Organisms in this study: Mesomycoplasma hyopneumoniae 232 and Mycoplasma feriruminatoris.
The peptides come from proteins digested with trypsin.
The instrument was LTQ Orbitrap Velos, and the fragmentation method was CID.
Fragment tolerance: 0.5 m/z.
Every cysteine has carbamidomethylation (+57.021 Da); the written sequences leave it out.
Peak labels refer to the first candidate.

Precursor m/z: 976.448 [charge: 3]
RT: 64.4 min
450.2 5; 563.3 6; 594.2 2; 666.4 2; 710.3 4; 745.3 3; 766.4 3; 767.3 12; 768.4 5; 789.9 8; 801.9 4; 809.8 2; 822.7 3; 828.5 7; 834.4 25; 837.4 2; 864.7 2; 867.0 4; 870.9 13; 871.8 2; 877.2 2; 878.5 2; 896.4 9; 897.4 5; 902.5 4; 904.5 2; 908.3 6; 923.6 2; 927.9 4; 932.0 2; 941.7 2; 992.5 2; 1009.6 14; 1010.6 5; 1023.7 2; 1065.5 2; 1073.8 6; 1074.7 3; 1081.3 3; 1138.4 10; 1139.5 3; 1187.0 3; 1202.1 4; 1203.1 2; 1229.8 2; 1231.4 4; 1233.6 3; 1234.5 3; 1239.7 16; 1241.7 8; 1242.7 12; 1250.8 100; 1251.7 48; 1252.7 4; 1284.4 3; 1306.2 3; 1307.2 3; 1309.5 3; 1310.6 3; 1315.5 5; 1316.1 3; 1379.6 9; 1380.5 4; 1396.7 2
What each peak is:
y5	563.3
y6	710.3
y7	767.3
y8	896.4
y13	1396.7
y16++	867.0
y17++	902.5
y22++	1202.1
y23++	1250.8
b9	1023.7
b14++	766.4
y9-NH3	992.5
y9 or y19++	1009.6
y10 or y21++	1138.4
y25++ or y13-NH3	1379.6
y7 isotope	768.4
y8 isotope	897.4
Ranked matches:
* VAEQPQEQITANEASGNEIEGFSNSQK + a sodium ion in place of a proton (+21.982 Da) (site open), 90%
From protein: DUF1410 domain-containing protein (mhp446, Q600K9) | Position in protein: 1464-1490 | Species: Mesomycoplasma hyopneumoniae | Precursor neutral mass: 2926.322 Da